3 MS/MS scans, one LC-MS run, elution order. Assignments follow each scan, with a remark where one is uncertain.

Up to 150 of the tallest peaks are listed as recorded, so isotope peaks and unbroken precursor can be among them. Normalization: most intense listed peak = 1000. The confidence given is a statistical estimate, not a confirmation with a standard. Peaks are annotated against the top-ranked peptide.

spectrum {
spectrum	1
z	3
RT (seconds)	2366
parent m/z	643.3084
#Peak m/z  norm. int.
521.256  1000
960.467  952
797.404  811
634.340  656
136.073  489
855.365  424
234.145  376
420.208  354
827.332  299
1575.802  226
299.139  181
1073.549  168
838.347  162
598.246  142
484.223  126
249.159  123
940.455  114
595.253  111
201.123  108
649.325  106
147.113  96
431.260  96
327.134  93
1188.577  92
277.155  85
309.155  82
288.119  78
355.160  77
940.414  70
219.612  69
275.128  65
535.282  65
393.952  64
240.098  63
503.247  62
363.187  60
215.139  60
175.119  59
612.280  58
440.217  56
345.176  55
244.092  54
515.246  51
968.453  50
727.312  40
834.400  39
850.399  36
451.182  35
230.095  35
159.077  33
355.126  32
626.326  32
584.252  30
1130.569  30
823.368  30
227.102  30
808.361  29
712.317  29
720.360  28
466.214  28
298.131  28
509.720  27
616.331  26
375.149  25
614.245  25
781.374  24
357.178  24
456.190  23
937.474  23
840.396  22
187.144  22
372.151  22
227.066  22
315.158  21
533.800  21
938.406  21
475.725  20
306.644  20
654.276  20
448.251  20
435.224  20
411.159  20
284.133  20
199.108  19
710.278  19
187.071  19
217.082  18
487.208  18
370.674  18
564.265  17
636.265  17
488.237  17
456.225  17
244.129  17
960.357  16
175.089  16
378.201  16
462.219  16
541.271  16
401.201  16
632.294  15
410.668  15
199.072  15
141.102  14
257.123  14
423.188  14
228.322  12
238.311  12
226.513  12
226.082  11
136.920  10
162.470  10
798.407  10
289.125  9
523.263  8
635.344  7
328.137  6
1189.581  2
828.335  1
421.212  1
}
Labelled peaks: 136.073 -> imm Y; 147.113 -> y1; 159.077 -> internal TG; 187.071 -> internal GE; 187.144 -> internal IT-CO; 199.072 -> internal ES-H2O; 215.139 -> internal IT; 217.082 -> internal ES; 234.145 -> y2; 240.098 -> internal E(-18.01)Q; 244.092 -> internal QD; 249.159 -> internal IY-CO; 257.123 -> internal QQ; 277.155 -> internal IY; 288.119 -> internal TGE; 289.125 -> internal TGE 13C; 298.131 -> b5-NH3++; 299.139 -> internal YY-CO; 306.644 -> b5++; 327.134 -> internal YY; 328.137 -> internal YY 13C; 345.176 -> y3-H2O; 357.178 -> internal QDI; 363.187 -> y3; 370.674 -> b6++; 372.151 -> internal QQD; 375.149 -> internal TGES; 378.201 -> internal YIT; 401.201 -> internal ITGE; 420.208 -> y4; 421.212 -> y4 13C; 435.224 -> internal YITG; 440.217 -> internal IYY; 456.225 -> a4; 466.214 -> b4-H2O; 475.725 -> b8-H2O++; 484.223 -> b4; 503.247 -> y5-H2O; 521.256 -> y5; 595.253 -> b5-NH3; 612.280 -> b5; 616.331 -> y6-H2O; 634.340 -> y6; 635.344 -> y6 13C; 797.404 -> y7; 798.407 -> y7 13C; 838.347 -> b7-NH3; 855.365 -> b7; 940.455 -> a8; 960.467 -> y8; 968.453 -> b8; 1073.549 -> y9; 1188.577 -> y10; 1189.581 -> y10 13C
Interpretation: M(+15.99)KPE(-18.01)QQDIYYITGESK
How sure: 55%
Other contenders: MKP(+15.99)E(-18.01)QQDIYYITGESK [25%]

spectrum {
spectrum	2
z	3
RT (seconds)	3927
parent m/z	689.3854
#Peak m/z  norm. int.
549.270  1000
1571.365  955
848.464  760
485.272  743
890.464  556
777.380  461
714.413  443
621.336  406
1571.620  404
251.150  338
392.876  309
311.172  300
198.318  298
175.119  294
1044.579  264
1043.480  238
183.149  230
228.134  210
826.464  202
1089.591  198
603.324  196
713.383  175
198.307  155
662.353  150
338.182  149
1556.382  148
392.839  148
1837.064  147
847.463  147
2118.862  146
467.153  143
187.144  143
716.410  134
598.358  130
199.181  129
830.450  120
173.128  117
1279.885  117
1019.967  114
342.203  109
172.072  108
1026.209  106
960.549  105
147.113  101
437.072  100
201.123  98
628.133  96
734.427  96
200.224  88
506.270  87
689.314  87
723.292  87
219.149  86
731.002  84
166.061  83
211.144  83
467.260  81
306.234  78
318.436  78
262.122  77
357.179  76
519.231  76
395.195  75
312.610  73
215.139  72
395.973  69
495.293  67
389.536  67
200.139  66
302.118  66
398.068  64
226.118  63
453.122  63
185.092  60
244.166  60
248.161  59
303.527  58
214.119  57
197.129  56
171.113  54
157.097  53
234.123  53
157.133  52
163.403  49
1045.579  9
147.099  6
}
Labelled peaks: 147.113 -> y1; 248.161 -> y2; 251.150 -> b2; 302.118 -> internal PGM(+15.99); 311.172 -> b6++; 338.182 -> b3; 342.203 -> internal LID; 395.195 -> y3; 485.272 -> y5-CH4SO; 549.270 -> y5; 598.358 -> y6-CH4SO; 603.324 -> b6-H2O; 621.336 -> b6; 662.353 -> y6; 713.383 -> y7-CH4SO; 716.410 -> b7-H2O; 777.380 -> y7; 826.464 -> y8-CH4SO; 830.450 -> b8-H2O; 848.464 -> b8; 890.464 -> y8; 1044.579 -> b10-H2O; 1045.579 -> b10-H2O 13C
Interpretation: IHSPSVLNLTLIDLPGM(+15.99)TK with an M+1 precursor
How sure: 75%
Other contenders: IHSPSVLNLTLIDLP(+15.99)GMTK with an M+1 precursor [20%]

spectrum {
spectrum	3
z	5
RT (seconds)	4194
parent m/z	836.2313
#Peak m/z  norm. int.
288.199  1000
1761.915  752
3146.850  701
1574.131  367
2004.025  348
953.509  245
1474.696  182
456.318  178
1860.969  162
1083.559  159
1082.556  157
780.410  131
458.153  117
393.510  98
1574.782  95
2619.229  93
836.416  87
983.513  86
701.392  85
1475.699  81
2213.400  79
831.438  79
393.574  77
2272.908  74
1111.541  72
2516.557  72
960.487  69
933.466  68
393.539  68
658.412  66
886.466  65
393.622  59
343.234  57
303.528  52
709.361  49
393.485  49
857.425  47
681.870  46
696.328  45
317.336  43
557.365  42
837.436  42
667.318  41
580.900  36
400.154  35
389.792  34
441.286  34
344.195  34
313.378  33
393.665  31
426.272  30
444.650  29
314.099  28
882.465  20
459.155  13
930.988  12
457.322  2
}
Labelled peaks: 288.199 -> y2; 343.234 -> b3; 456.318 -> b4; 457.322 -> b4 13C; 557.365 -> b5; 701.392 -> y6; 780.410 -> y13++; 882.465 -> b16-H2O++; 886.466 -> y8; 930.988 -> y16++; 983.513 -> y9; 1761.915 -> y15; 1860.969 -> y16
Interpretation: TLKLTN(+0.98)PTYGDLNHLVSATMSGVTTC(+57.02)LRFPGQLNADLR with an M+1 precursor
How sure: 40%
Other contenders: TLKLTNPTYGDLN(+0.98)HLVSATMSGVTTC(+57.02)LRFPGQLNADLR with an M+1 precursor [40%]; TLKLTNPTYGDLNHLVSATMSGVTTC(+57.02)LRFPGQLNADLR with an M+2 precursor [10%]

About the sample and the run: The material is from Schistosoma mansoni. The sample: material: esophageal fragment; time: adult, 45 days after mouse infection. Digest: trypsin.